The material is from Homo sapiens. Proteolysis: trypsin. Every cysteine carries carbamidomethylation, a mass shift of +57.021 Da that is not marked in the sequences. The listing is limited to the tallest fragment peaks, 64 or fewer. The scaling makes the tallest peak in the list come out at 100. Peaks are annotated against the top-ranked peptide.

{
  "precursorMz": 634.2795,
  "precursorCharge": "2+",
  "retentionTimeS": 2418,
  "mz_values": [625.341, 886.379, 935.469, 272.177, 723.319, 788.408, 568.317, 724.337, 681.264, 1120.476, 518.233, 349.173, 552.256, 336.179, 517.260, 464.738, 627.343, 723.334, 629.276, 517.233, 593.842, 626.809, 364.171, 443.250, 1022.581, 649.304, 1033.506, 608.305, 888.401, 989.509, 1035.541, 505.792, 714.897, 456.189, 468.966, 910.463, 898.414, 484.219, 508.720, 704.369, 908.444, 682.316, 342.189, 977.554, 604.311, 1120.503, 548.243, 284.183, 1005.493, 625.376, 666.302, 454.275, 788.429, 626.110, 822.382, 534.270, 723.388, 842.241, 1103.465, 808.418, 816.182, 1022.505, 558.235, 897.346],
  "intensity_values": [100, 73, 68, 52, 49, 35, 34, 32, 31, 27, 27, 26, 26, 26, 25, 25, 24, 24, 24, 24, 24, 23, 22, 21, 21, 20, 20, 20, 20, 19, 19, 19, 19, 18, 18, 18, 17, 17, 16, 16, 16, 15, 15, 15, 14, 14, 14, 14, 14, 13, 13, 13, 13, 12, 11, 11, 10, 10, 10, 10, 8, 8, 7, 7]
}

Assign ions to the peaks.
552.26 [y4] | 666.30 [y5 +N] | 723.32 [y6 +G] | 886.38 [y7 +Y] | 517.23 [y8++ +F] | 1120.48 [y9 +S] | 454.28 [y4-H3PO4] | 568.32 [y5-H3PO4] | 625.34 [y6-H3PO4] | 788.41 [y7-H3PO4] | 935.47 [y8-H3PO4] | 508.72 [y8-NH3++] | 1022.51 [y9-H3PO4] | 1103.47 [y9-NH3] | 364.17 [b3-H2O] | 898.41 [b8-H3PO4]

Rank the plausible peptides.
FSFYGNLS[+79.9663]PR
Match probability: 99%

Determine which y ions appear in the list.
y4, y5, y6, y7, y8 and y9.

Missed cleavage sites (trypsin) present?
Missed cleavages: none.

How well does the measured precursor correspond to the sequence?
The mass error is +0.8 ppm, as the calculated m/z is 634.2790.